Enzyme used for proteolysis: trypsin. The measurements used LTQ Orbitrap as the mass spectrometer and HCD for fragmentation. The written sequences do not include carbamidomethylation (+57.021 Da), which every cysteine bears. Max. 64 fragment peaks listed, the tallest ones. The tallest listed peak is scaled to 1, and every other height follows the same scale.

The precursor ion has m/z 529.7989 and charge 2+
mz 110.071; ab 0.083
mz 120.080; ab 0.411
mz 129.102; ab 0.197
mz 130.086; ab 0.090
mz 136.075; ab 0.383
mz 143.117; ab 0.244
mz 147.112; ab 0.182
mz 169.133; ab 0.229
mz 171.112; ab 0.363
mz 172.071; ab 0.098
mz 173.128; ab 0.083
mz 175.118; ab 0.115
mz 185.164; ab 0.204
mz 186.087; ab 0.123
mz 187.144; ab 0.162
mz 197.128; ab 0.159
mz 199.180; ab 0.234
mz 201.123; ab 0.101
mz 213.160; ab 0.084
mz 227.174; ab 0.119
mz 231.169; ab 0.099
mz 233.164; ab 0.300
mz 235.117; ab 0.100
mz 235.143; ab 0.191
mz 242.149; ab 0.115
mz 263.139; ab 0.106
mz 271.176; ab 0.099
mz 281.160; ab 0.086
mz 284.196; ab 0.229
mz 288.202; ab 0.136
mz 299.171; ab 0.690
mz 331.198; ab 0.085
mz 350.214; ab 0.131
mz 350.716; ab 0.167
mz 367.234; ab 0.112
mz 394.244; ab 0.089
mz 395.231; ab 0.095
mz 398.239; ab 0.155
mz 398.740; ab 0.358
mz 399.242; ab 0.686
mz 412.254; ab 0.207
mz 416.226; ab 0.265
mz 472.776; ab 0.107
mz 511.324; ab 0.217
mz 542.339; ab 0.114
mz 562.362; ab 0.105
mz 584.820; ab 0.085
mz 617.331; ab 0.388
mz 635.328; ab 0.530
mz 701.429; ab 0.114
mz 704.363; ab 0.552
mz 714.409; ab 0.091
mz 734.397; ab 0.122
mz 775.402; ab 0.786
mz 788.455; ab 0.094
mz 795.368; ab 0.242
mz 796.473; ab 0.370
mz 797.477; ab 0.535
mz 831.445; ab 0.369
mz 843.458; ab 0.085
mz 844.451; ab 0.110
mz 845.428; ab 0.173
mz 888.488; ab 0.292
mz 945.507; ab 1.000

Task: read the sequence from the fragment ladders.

The 2+ precursor ion, m/z 529.7989, has neutral mass 1057.583 Da.

The y ladder begins at 19.018 (water plus a proton) and is read from the C-terminus:
y1 147.112: +128.094 = K
y(n) 617.331: +470.219 = an unassigned stretch
y(n) 704.363: +87.032 = S
y(n) 775.402: +71.039 = A
y(n) 888.488: +113.086 = L/I
y(n) 945.507: +57.019 = G
Last y ion to whole peptide (MH+): 113.08 = L/I

b series (read from the N-terminus; start 1.007, a proton):
b2 171.112: +170.105 = a gap consistent with A + V, or G + L/I
b3 284.196: +113.084 = L/I

Result: LGLAS(470.219 Da)K, incomplete where a mass is shown. L = Leu or Ile.

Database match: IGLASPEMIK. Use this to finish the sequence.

Gap 470.219 -> PEMI (470.220)
Calculated mass 1057.584 Da; observed 1057.583 Da.

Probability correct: 0.99
Peaks accounted for: 147.112: y1 | 617.331: y5 | 704.363: y6 | 775.402: y7 | 888.488: y8 | 945.507: y9 | 171.112: b2 | 284.196: b3 | 129.102: y1-H2O | 130.086: y1-NH3 | 143.117: a2 | 242.149: int(GLA)